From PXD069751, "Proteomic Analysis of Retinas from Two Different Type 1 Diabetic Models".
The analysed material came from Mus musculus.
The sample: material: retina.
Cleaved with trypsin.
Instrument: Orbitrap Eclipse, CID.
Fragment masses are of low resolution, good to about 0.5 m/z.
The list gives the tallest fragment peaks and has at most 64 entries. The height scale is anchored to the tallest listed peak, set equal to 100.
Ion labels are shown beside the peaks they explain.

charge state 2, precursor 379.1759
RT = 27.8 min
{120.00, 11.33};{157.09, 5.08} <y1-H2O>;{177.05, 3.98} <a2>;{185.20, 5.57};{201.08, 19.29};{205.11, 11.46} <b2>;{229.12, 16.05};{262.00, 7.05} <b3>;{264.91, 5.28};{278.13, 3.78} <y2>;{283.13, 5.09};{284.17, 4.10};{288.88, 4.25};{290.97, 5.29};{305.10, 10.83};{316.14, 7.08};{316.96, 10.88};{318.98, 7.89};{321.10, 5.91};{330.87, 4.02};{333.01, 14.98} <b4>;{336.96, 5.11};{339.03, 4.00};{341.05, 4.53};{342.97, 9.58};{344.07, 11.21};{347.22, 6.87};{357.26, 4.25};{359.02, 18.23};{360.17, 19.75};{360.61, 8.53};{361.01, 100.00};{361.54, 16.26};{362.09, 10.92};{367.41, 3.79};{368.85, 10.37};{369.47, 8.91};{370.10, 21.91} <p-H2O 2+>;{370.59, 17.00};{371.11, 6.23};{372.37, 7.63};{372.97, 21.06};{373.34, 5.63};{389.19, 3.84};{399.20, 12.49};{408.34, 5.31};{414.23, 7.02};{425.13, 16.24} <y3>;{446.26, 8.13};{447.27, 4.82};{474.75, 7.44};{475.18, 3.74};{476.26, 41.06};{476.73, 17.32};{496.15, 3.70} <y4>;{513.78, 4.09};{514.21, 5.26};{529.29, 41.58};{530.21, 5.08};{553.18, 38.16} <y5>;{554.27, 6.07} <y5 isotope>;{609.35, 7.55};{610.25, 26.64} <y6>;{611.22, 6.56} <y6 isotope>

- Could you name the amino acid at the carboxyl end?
  Arginine (R).

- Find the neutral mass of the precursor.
  Subtract 1.00728 from the m/z and multiply the result by 2: 756.337 Da.

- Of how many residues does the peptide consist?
  Residues: 7.

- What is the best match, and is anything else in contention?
  - FGGAFCR (98%)

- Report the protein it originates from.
  Transcriptional regulator protein Pur-beta (Purb, O35295), residues 280 to 286.

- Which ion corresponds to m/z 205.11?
  The ion b2 gives the peak at m/z 205.11; it corresponds to the first 2 residues (FG), charge 1+.